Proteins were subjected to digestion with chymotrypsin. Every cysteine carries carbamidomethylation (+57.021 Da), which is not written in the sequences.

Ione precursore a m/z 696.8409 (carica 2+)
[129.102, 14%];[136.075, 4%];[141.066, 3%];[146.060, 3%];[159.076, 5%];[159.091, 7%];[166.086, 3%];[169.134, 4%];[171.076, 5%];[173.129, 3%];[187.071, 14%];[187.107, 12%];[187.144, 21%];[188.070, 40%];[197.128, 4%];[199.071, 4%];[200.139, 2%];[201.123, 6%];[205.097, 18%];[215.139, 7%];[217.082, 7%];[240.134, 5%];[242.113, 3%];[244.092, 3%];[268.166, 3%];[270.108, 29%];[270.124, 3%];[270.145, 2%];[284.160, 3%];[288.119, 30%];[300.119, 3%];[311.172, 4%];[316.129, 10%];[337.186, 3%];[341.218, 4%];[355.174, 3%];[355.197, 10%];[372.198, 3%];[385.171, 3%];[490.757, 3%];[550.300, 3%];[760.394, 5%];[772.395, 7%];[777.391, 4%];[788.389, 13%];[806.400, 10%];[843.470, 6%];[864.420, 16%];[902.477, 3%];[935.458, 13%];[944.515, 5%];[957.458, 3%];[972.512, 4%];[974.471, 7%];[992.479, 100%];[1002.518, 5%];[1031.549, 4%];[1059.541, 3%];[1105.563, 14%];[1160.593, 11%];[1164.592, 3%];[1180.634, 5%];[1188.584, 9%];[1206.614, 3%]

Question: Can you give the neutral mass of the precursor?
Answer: M = (m/z − 1.00728) × 2 = 1391.667 Da.

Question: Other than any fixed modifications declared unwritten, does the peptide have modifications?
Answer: No, there is none to report.

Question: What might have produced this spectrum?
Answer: ADTIGASRVTSEW, 0.99

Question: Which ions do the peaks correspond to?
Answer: y1 = 205.097, y6 = 777.391, y7 = 864.420, y8 = 935.458, y9 = 992.479, y10 = 1105.563, y11 = 1206.614, b2 = 187.071, b3 = 288.119, b8 = 772.395, b10 = 972.512, b11 = 1059.541, b12 = 1188.584, y2-H2O = 316.129, y9-H2O = 974.471, b3-H2O = 270.108, a2 = 159.076, a10 = 944.515, a11 = 1031.549, a12 = 1160.593, int(VT-CO) = 173.129, int(TI-CO) = 187.144, int(TI-H2O) = 197.128, int(DT-H2O) = 199.071, int(VT) = 201.123, int(TI) = 215.139, int(DT) = 217.082, int(GASR) = 372.198, immonium W = 159.091

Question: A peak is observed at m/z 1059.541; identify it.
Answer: It is b11 at m/z 1059.541: the first 11 residues (ADTIGASRVTS), charge 1+.